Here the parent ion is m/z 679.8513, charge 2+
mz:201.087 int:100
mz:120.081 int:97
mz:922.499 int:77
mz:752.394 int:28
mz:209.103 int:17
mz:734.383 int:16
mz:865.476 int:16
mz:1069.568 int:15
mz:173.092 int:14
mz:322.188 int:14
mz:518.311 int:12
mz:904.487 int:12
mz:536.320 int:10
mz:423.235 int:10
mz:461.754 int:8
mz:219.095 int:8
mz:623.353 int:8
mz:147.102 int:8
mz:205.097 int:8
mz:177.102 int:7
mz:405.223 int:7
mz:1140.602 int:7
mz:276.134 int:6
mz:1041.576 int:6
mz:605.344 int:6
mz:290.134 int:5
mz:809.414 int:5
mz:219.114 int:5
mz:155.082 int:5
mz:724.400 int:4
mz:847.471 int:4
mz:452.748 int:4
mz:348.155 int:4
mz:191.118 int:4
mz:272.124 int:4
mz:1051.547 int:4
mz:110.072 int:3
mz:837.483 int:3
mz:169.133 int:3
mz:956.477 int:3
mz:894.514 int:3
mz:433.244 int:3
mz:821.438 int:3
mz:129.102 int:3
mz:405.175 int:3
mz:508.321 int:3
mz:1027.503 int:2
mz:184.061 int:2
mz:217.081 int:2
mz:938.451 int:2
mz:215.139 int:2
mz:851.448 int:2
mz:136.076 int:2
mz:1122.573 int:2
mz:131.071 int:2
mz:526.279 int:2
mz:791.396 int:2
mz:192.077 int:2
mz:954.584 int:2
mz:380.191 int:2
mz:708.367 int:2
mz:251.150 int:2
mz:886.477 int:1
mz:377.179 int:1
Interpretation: AHLTLSELGFAEA (99%)
Modifications: none
Molecular formula: C61H95N15O20
Calculated mass: 1357.6878 Da
Intensity explained: 88%
Protein: Cytosolic ascorbate peroxidase 2 (APX2, Q3I5C3)
Position in protein: 238-250
Protein's organism: Solanum lycopersicum
Observed mass: 1357.688 Da
Peaks accounted for: 219.10 -> y2 +EA, 290.13 -> y3 +A, 209.10 -> b2 +AH, 322.19 -> b3 +L, 423.24 -> b4 +T, 536.32 -> b5 +L, 623.35 -> b6 +S, 752.39 -> b7 +E, 865.48 -> b8 +L, 433.24 -> b8 2+, 922.50 -> b9 +G, 461.75 -> b9 2+, 1069.57 -> b10 +F, 1140.60 -> b11 +A, 201.09 -> y2-H2O, 272.12 -> y3-H2O, 405.22 -> b4-H2O, 518.31 -> b5-H2O, 605.34 -> b6-H2O, 734.38 -> b7-H2O, 847.47 -> b8-H2O, 904.49 -> b9-H2O, 452.75 -> b9-H2O 2+, 526.28 -> b10-H2O 2+, 508.32 -> a5, 724.40 -> a7, 837.48 -> a8, 1041.58 -> a10, 177.10 -> internal GF-CO, 191.12 -> internal FA-CO, 205.10 -> internal GF, 215.14 -> internal LT, 217.08 -> internal SE, 219.11 -> internal FA, 251.15 -> internal HL, 276.13 -> internal GFA, 348.16 -> internal FAE, 405.18 -> internal GFAE, 110.07 -> immonium H, 120.08 -> immonium F

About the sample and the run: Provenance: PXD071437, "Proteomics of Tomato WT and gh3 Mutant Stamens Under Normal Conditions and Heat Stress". The analysed material came from Solanum lycopersicum. Digestion enzyme: trypsin. Mass spectrometer: Q Exactive.